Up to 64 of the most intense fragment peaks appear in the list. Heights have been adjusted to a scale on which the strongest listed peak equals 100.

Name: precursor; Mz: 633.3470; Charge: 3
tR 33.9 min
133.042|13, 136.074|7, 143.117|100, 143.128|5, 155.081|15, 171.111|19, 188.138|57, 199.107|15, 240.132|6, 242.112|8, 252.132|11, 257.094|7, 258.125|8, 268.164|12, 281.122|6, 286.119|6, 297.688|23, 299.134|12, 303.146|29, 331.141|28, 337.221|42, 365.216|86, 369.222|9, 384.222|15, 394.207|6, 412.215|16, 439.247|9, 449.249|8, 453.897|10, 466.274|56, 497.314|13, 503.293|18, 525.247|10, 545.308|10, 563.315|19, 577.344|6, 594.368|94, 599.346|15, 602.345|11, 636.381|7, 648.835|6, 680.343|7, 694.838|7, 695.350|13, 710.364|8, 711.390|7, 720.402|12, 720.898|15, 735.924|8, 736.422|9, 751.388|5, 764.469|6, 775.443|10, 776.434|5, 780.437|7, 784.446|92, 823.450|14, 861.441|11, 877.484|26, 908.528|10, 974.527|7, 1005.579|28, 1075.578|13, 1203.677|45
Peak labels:
a1: 143.117
y5: 594.368
y16 2+: 784.446
internal-PPGI: 365.216
y12: 1203.677
a2: 303.146
y10: 1005.579
b2: 331.141
y5 2+: 297.688
internal-PPGIPT: 563.315
b1: 171.111
y10 2+: 503.293
internal-PGSGL: 412.215
internal-PG: 155.081
internal-PT: 199.107
immonium C(cam): 133.042
y4: 497.314
b6: 695.350
internal-PGSG: 299.134
internal-PGI: 268.164
internal-PPG: 252.132
y12 2+: 602.345
b4: 525.247
y9: 908.528
y16-H2O 2+: 775.443
y11-NH3 2+: 545.308
y15 2+ M+1: 736.422
internal-PGS: 242.112
y15 2+: 735.924
y7: 764.469
y5-NH3: 577.344
Proposed peptide: [+57.0215]-LC[+57.0215]PPGIPTPGSGLPPPRK - fairly high, 85%
Modifications: carbamidomethylation on the N-terminus and carbamidomethylation on C2 | Formula: C85H140N24O23S | Monoisotopic mass: 1897.0244 Da | Precursor error: -2.7 ppm | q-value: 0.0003 | Protein's organism: Homo sapiens | Observed mass: 1897.019 Da | Residues the ladder does not order: G5-I6, P7-T8, G10-S11, G12-L13, P15-K18

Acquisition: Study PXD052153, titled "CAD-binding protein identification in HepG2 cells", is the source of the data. Organism(s): Homo sapiens. Sample details: strain: HepG2; material: cell lysate; genotype: stable expression of FLAG-tagged CAD; treatment: pull-down with bait FLAG-CAD; extract: anti-FLAG M2 affinity purification, on-bead tryptic digest. Digest: trypsin. Run on Q Exactive, fragmented with HCD.